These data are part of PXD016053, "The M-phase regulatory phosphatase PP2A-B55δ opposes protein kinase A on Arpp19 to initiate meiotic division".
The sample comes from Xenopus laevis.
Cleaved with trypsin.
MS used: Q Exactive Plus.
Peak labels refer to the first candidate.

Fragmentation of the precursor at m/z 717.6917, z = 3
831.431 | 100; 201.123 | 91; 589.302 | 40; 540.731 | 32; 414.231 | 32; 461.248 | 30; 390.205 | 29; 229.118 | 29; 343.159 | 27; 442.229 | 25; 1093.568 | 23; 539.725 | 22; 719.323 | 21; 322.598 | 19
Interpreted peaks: 390.205: y3 +TNR; 461.248: y4 +A; 589.302: y5 +Q; 831.431: y7 +LE; 1093.568: y9 +YV; 229.118: b2 +DL; 343.159: b4 +GG; 442.229: b5 +V; 201.123: a2; 414.231: a5
Rank 1: DLGGVIDTSAEYVLEQATNR
Confidence: 90%
Mods: none
Chemical formula: C91H147N25O35
Monoisotopic mass: 2150.0491 Da
Bond coverage: 8 of 19
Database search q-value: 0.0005
Source protein: Atlastin-3 isoform X1 (atl3.L, A0A8J0V0N4)
Position in protein: 483-502
Neutral mass: 2150.053 Da
Stretches of unproven order: D1-L2, I6-E11, Y12-V13, L14-E15, T18-R20